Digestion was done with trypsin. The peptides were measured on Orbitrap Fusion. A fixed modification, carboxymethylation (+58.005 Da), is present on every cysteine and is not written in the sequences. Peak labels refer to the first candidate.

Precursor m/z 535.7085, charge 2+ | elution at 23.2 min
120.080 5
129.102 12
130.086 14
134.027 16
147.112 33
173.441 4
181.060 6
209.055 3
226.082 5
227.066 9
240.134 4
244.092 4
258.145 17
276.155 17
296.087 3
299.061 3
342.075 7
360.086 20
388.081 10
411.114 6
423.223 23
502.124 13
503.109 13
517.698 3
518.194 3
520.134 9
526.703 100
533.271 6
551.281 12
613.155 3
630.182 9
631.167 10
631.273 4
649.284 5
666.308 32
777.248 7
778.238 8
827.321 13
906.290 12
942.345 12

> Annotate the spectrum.
147.112 (y1+ +K), 276.155 (y2+ +E), 423.223 (y3+ +F), 551.281 (y4+ +Q), 666.308 (y5+ +D), 827.321 (y6+ +C), 942.345 (y7+ +N[Deamidated]), 244.092 (b2+ +QN[Deamidated]), 520.134 (b4+ +CD), 129.102 (y1-H2O+), 130.086 (y1-NH3+), 258.145 (y2-H2O+), 533.271 (y4-H2O+), 649.284 (y5-NH3+), 226.082 (b2-H2O+), 227.066 (b2-NH3+), 388.081 (b3-NH3+), 502.124 (b4-H2O+), 503.109 (b4-NH3+), 630.182 (b5-H2O+), 631.167 (b5-NH3+), 777.248 (b6-H2O+), 778.238 (b6-NH3+), 906.290 (b7-H2O+), 526.703 (precursor-H2O++), 120.080 (imm. F)

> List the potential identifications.
QN[Deamidated]CDQFEK (confidence 99%)

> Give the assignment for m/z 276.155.
The signal at m/z 276.155 is annotated y2+: the last 2 residues (EK), charge 1+.

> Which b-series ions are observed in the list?
b2 and b4.

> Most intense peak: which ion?
m/z 526.703 is identified as precursor-H2O++, representing the whole peptide after loss of water.